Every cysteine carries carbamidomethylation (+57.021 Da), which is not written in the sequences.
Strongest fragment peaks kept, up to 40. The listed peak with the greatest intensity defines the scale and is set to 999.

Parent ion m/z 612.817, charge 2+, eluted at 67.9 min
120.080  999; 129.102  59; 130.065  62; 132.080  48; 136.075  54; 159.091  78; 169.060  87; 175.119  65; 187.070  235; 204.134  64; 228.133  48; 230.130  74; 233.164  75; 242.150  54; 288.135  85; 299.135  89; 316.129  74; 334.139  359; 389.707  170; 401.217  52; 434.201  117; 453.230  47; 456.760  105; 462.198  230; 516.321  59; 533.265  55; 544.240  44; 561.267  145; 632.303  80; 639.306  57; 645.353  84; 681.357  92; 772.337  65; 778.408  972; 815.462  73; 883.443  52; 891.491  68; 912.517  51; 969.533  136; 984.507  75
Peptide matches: {"EGFIPSNYVAK": "90%"}
Formula: C57H85N13O17
Calculated monoisotopic mass: 1223.6186 Da
Matched intensity: 68%
Bond coverage: 4 of 10
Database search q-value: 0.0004
Source protein: Tyrosine-protein kinase Lyn (LYN, P07948)
Position in protein: 110-120
Protein's organism: Homo sapiens
Measured neutral mass: 1223.619 Da
Residues the ladder does not order: E1-G2, S6-K11
Annotation: 120.08 (imm. F), 129.10 (y1-18), 136.08 (imm. Y), 169.06 (b2-18), 187.07 (b2), 299.14 (int. PSN), 316.13 (b3-18), 334.14 (b3), 389.71 (y7^2), 462.20 (int. PSNY), 561.27 (int. PSNYV), 632.30 (int. PSNYVA), 681.36 (y6), 778.41 (y7), 891.49 (y8)

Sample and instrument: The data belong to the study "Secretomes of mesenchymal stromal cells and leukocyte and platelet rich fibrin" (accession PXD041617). Biological source: Homo sapiens. Recorded for this sample: material: L-PRF conditioned medium; extract: conditioned medium, 3 kDa ultrafiltration. Digestion was done with trypsin. The instrument in this experiment was LTQ Orbitrap Elite; ions were fragmented by HCD.